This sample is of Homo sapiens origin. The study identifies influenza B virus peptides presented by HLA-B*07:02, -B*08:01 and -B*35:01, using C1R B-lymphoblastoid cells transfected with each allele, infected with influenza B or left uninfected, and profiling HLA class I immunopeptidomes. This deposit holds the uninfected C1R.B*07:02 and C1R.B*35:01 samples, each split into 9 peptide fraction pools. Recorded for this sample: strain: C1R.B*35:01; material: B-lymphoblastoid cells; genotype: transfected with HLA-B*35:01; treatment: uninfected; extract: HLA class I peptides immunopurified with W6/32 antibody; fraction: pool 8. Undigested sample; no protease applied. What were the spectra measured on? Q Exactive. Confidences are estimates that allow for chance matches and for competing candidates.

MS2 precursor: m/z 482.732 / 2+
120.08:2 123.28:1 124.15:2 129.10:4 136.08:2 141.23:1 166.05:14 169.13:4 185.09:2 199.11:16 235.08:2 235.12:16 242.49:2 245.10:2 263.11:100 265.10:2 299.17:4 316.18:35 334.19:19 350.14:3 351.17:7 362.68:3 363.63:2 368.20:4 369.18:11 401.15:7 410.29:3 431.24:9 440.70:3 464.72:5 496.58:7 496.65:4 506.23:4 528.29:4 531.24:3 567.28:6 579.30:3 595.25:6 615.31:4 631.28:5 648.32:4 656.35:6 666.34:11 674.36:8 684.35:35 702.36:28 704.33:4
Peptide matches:
- HPVPPSSPM[+15.9949] [confident]
Theoretical neutral mass: 963.4484 Da | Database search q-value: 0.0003 | Source protein: Krueppel-like factor 12 (KLF12, Q9Y4X4) | Location: 165-173 | Organism: Homo sapiens | Observed mass: 963.449 Da
Fragment assignments:
* 166.05 = y1
* 263.11 = y2
* 350.14 = y3
* 631.28 = y6
* 235.12 = b2
* 334.19 = b3
* 431.24 = b4
* 528.29 = b5
* 702.36 = b7
* 199.11 = y2-CH4SO
* 245.10 = y2-H2O
* 567.28 = y6-CH4SO
* 316.18 = b3-H2O
* 684.35 = b7-H2O
* 674.36 = a7
* 185.09 = int PS
* 369.18 = int PPSS